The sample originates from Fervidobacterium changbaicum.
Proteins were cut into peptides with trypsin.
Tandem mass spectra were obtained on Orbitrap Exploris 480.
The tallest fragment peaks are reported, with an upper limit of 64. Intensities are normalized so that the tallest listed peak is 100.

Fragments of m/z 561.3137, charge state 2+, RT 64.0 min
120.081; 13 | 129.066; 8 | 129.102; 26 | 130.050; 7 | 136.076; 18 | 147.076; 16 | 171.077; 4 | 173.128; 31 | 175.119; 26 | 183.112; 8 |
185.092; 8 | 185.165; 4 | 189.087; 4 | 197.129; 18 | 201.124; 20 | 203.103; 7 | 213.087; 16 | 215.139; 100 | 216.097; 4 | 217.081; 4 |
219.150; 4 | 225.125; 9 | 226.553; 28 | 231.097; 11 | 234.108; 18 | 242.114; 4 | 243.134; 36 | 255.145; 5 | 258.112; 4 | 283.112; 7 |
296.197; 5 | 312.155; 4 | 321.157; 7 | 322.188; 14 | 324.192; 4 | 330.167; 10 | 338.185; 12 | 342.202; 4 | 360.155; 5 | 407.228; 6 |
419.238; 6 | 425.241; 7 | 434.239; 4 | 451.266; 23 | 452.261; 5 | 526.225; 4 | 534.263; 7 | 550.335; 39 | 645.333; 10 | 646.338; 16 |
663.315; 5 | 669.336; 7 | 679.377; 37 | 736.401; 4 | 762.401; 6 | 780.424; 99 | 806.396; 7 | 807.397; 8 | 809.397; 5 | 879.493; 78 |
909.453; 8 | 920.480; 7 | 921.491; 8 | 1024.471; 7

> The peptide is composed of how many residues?
A total of 9 residues.

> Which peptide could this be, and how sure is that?
EIVTEVLYR [99%]

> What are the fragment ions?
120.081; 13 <?> | 129.066; 8 <?> | 129.102; 26 <?> | 130.050; 7 <?> | 136.076; 18 <immonium Y> | 147.076; 16 <?> | 171.077; 4 <?> | 173.128; 31 <internal VT-28> | 175.119; 26 <y1> | 183.112; 8 <internal VT-18> |
185.092; 8 <?> | 185.165; 4 <?> | 189.087; 4 <?> | 197.129; 18 <?> | 201.124; 20 <internal VT> | 203.103; 7 <internal TE-28> | 213.087; 16 <internal TE-18> | 215.139; 100 <a2> | 216.097; 4 <?> | 217.081; 4 <?> |
219.150; 4 <?> | 225.125; 9 <b2-18> | 226.553; 28 <?> | 231.097; 11 <internal TE> | 234.108; 18 <?> | 242.114; 4 <?> | 243.134; 36 <b2> | 255.145; 5 <?> | 258.112; 4 <?> | 283.112; 7 <?> |
296.197; 5 <?> | 312.155; 4 <internal VTE-18> | 321.157; 7 <y2-17> | 322.188; 14 <?> | 324.192; 4 <b3-18> | 330.167; 10 <internal VTE> | 338.185; 12 <y2> | 342.202; 4 <b3> | 360.155; 5 <?> | 407.228; 6 <?> |
419.238; 6 <?> | 425.241; 7 <b4-18> | 434.239; 4 <y3-17> | 451.266; 23 <y3> | 452.261; 5 <?> | 526.225; 4 <?> | 534.263; 7 <?> | 550.335; 39 <y4> | 645.333; 10 <?> | 646.338; 16 <?> |
663.315; 5 <?> | 669.336; 7 <?> | 679.377; 37 <y5> | 736.401; 4 <?> | 762.401; 6 <?> | 780.424; 99 <y6> | 806.396; 7 <?> | 807.397; 8 <?> | 809.397; 5 <?> | 879.493; 78 <y7> |
909.453; 8 <?> | 920.480; 7 <?> | 921.491; 8 <?> | 1024.471; 7 <?>

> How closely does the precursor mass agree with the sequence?
The calculated value is m/z 561.3137, and the resulting error is 0.0 ppm.

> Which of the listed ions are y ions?
y1, y2, y3, y4, y5, y6 and y7.

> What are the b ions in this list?
b2 and b3.